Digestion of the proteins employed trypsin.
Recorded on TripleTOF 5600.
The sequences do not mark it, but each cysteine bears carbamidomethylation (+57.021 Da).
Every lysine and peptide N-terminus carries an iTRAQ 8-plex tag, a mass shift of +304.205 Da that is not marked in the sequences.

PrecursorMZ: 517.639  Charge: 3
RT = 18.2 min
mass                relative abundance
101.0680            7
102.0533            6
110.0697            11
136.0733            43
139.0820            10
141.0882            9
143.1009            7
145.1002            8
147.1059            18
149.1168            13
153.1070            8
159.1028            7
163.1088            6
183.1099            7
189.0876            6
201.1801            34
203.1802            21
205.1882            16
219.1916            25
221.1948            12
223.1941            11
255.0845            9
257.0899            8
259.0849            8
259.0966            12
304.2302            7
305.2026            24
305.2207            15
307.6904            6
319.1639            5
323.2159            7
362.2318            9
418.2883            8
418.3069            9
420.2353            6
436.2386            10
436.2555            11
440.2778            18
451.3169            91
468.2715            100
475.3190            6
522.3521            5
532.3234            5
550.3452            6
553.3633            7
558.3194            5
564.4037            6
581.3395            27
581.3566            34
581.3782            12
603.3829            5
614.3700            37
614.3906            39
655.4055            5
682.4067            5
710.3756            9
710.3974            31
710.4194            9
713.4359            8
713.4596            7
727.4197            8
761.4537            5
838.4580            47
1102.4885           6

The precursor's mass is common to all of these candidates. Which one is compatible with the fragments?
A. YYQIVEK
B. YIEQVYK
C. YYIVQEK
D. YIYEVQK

B, which is YIEQVYK. Matches (b and y ions) = 2 for A, 8 for B, 2 for C and 3 for D.

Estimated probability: 0.99
Fragment assignments:
  451.3169 y1
  614.3906 y2
  307.6904 y2++
  713.4596 y3
  468.2715 b1
  581.3566 b2
  710.3974 b3
  838.4580 b4
  440.2778 a1
  553.3633 a2
  682.4067 a3
  102.0533 imm E
  136.0733 imm Y